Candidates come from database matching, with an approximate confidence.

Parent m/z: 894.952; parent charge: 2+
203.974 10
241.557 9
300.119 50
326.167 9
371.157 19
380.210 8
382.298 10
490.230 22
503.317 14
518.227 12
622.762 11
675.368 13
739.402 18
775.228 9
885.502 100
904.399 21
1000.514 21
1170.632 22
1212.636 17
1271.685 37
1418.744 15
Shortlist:
- PSDAFTGLDPLGDKEVK: 99%
Modified residues: none | Monoisotopic mass: 1787.8941 Da | Protein: Disabled homolog 2 (Dab2, P98078) | Position in protein: 631-647 | Observed mass: 1787.889 Da | Residues the ladder does not order: P1-D3, G7-L8, P10-L11, G12-D13, K14-K17
Interpreted peaks:
300.119 b3
371.157 b4
490.230 a5
503.317 y4
518.227 b5
675.368 y6
885.502 y8
904.399 b9
1000.514 y9
1170.632 y11
1271.685 y12
1418.744 y13

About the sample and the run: In terms of species, the sample is from Mus musculus. The proteins underwent trypsin digestion. Fragment spectra were generated by HCD and measured on Orbitrap Exploris 480.